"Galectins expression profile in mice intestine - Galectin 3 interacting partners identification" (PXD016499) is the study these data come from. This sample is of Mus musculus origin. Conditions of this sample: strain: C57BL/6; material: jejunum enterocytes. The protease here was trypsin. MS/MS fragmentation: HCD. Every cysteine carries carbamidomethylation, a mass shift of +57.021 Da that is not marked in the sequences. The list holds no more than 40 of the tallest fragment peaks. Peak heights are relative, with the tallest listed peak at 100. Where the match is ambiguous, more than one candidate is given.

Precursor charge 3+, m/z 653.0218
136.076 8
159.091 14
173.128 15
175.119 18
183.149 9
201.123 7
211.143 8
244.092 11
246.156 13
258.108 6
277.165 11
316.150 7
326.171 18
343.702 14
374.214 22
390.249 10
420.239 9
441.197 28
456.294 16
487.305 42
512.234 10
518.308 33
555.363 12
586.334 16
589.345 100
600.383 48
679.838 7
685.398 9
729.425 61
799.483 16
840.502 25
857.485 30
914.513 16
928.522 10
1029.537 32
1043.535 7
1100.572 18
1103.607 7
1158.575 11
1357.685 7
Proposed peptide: (+26.02)-HLLQAPLDDAQEILQAR (75%)
Precursor neutral mass: 1956.044 Da
Marked peaks:
589.345 b5
729.425 y6
600.383 y5
518.308 b4
1029.537 b9
857.485 y7
441.197 internal PLDD
374.214 y3
175.119 y1
1100.572 b10
326.171 internal PLD
914.513 b8
799.483 b7
343.702 b6 2+
246.156 y2
277.165 b2
1158.575 y10
928.522 y8
390.249 b3
512.234 internal PLDDA
183.149 internal PL-CO
420.239 y7-H2O 2+
211.143 internal PL
1357.685 b12
258.108 internal QE